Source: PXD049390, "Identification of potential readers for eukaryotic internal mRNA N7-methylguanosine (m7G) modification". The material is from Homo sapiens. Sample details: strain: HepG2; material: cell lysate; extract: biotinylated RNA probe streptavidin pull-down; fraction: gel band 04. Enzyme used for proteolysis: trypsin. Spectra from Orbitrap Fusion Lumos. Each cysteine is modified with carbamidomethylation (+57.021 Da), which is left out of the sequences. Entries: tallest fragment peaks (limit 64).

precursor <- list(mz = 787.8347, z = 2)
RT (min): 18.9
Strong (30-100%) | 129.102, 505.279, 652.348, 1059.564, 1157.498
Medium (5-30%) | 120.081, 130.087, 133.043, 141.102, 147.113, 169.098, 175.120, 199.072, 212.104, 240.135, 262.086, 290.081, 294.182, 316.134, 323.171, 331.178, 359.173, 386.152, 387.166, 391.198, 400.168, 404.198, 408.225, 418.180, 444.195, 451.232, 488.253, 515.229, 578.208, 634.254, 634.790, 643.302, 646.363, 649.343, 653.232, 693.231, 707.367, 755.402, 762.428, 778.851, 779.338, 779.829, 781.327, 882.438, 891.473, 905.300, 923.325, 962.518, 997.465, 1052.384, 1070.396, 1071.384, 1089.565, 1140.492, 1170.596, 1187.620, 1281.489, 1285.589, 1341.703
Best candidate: CEKCDTEFPNFK 99%
Modified residues: only the fixed ones
Formula: C67H99N17O23S2
Calculated mass: 1573.6541 Da
Error: +0.5 ppm
Intensity explained: 58%
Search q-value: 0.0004
Source protein: Replication protein A 70 kDa DNA-binding subunit (RPA1, P27694)
Species: Homo sapiens
Residues the ladder does not order: C1-E2
What each peak is: 120.08 is imm(F); 129.10 is y1-H2O+; 130.09 is y1-NH3+; 133.04 is a1+; 147.11 is y1+; 212.10 is int(PN); 262.09 is a2+; 290.08 is b2+; 294.18 is y2+; 359.17 is int(FPN); 391.20 is y6++; 400.17 is b3-H2O+; 408.23 is y3+; 418.18 is b3+; 488.25 is y4-NH3+; 505.28 is y4+; 578.21 is b4+; 634.79 is y10-NH3++; 643.30 is y10++; 652.35 is y5+; 693.23 is b5+; 882.44 is y7+; 923.33 is b7+; 997.47 is y8+; 1052.38 is b8-H2O+; 1070.40 is b8+; 1157.50 is y9+; 1281.49 is b10+; 1285.59 is y10+
Another precursor seems to contribute: APAM[+15.9949]QPAEIQFAQR [z=2] - 169.10 is b2+; 175.12 is y1+; 240.14 is b3+; 515.23 is b5+; 649.34 is y5+; 762.43 is y6+; 891.47 is y7+; 1059.56 is y9+; 1187.62 is y10+